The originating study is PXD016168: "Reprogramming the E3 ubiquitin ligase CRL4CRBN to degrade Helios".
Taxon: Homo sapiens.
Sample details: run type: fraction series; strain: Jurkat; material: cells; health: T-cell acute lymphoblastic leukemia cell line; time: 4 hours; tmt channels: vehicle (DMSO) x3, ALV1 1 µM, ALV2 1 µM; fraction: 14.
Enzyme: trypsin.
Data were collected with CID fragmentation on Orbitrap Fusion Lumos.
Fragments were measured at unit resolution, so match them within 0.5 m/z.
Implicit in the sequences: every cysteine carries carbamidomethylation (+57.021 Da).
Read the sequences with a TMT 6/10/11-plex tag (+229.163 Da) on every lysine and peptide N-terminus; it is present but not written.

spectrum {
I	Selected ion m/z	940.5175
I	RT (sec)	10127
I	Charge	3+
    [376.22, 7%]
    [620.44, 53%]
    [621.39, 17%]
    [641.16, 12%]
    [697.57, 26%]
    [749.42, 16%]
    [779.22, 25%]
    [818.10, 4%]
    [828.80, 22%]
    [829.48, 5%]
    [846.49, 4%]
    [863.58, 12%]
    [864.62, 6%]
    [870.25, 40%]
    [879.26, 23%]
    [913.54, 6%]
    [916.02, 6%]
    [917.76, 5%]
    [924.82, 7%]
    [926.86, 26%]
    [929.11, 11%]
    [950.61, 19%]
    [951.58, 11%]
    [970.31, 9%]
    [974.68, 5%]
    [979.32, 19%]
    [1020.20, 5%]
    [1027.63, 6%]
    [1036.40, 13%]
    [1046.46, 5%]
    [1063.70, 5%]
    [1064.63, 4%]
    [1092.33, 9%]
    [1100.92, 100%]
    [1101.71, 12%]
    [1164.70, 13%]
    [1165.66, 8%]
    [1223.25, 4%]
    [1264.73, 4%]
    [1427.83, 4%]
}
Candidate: IHTVTVDNGNIYVTLSNEPFK
Match confidence: 0.99
Modifications: only the fixed ones
Molecular formula: C122[13C]8H205N29[15N]2O38
Calculated monoisotopic mass: 2818.5271 Da
Cleavages seen: 11 of 20
From protein: Rieske domain-containing protein (RFESD, Q8TAC1)
Measured neutral mass: 2818.531 Da
Order not shown by the fragments: I1-T5, V6-N10, P19-F20
Annotation:
- 376.22: y1
- 620.44: y3
- 621.39: y3+i
- 641.16: b10^2
- 697.57: b11^2
- 749.42: y4
- 779.22: b12^2
- 828.80: b13^2
- 846.49: y5-NH3
- 863.58: y5
- 864.62: y5+i
- 870.25: b14-H2O^2
- 879.26: b14^2
- 950.61: y6
- 951.58: y6+i
- 970.31: b16-H2O^2 or y15^2
- 979.32: b16^2
- 1020.20: y16^2
- 1036.40: b17^2
- 1063.70: y7
- 1100.92: b18^2
- 1164.70: y8
- 1165.66: y8+i